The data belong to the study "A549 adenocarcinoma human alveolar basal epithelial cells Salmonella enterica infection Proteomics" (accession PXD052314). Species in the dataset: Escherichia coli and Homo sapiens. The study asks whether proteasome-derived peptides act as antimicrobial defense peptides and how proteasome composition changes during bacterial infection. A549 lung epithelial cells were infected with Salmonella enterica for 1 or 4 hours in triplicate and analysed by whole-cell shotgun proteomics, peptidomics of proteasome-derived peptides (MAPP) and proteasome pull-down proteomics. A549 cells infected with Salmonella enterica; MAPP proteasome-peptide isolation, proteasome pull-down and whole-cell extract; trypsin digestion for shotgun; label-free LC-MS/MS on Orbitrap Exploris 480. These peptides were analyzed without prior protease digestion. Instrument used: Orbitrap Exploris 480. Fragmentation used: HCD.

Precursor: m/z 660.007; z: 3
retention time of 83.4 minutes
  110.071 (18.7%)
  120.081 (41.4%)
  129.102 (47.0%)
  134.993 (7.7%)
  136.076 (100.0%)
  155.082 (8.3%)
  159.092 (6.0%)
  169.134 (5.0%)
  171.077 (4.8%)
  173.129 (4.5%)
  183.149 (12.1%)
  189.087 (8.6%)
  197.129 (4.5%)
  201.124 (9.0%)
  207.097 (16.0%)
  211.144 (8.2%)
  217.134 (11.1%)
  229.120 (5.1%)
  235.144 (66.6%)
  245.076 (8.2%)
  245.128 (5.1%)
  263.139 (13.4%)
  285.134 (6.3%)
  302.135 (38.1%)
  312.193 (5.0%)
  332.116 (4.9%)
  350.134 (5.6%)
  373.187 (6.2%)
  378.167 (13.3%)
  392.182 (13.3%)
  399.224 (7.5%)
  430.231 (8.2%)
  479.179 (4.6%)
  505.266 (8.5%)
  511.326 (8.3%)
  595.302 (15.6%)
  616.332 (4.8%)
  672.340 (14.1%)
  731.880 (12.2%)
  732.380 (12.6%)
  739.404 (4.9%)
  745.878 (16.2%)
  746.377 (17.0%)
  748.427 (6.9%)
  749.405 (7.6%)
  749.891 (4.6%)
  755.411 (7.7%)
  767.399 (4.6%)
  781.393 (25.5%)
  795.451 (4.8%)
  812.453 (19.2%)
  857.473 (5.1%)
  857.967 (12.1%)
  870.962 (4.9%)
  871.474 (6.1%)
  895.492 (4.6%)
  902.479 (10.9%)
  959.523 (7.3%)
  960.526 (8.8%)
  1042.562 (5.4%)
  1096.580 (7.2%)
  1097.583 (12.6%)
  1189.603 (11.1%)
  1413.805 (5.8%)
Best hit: PFPRLHFFM[Oxidation]PGFAPLTS
Match probability: 99%
Modified residues: oxidation on M9
Calculated monoisotopic mass: 1976.9971 Da
Bond coverage: 9 of 16
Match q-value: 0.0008
Neutral mass: 1976.999 Da
Order taken from the database: P1-F2, P3-H6, P10-G11, P14-L15, T16-S17
Identified fragments: 207.097: y2 +TS | 245.128: b2 +PF | 748.427: b6 | 895.492: b7 +F | 1042.562: b8 +F | 1189.603: b9 +M[Oxidation] | 595.302: b9^2 | 672.340: b11^2 +PG | 745.878: b12^2 +F | 781.393: b13^2 +A | 189.087: y2-H2O | 399.224: y4-H2O | 217.134: a2 | 312.193: internal PLT | 373.187: internal PGFA | 110.071: immonium H | 120.081: immonium F | 746.377: b12^2 iso1
Further peaks fit a co-eluting peptide: YVDLYLIHFPVSVKPGE (3+), giving 263.139: b2 | 302.135: y3 | 378.167: b3 | 430.231: y4 | 616.332: y6 | 767.399: b6 | 812.453: y8 | 959.523: y9 | 1096.580: y10